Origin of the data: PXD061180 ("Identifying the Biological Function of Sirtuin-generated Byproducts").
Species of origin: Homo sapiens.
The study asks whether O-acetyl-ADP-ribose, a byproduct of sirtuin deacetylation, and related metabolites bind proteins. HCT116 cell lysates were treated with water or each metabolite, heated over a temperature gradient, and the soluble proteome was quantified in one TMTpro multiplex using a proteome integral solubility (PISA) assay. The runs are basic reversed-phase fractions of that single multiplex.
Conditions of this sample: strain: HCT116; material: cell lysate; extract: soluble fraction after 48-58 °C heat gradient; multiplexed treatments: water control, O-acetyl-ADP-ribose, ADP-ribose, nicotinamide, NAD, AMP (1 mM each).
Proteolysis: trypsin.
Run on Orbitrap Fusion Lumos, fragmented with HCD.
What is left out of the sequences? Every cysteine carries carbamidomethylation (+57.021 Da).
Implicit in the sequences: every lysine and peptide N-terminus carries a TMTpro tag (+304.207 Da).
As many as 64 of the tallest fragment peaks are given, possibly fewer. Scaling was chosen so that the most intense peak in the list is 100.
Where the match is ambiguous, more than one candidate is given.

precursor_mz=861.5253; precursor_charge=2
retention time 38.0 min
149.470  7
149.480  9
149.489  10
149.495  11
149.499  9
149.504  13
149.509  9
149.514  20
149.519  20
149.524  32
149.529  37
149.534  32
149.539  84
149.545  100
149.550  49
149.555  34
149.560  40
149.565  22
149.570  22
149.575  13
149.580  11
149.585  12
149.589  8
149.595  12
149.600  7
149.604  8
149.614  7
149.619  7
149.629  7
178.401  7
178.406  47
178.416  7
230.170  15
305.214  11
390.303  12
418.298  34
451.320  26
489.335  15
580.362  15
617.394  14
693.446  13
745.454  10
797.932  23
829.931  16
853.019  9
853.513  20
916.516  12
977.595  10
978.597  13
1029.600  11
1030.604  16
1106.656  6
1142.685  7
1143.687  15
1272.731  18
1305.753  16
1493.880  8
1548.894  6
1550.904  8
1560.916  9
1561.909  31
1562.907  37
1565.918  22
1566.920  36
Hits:
* LAQQGNLLEK 99%
Mods: only the fixed ones | Chemical formula: C64[13C]14H134N16[15N]4O22 | Precursor error: +1.6 ppm | Bond coverage: 8 of 9 | From protein: AP-4 complex subunit epsilon-1 (AP4E1, Q9UPM8) | Position in protein: 104-113 | Measured neutral mass: 1721.036 Da | Residues whose order the peaks leave open: G5-N6
Ions assigned:
418.298  b1
451.320  y1
489.335  b2
580.362  y2
617.394  b3
693.446  y3
390.303  a1
916.516  b6
305.214  cleaved tag
1029.600  b7
745.454  b4
977.595  y6
1142.685  b8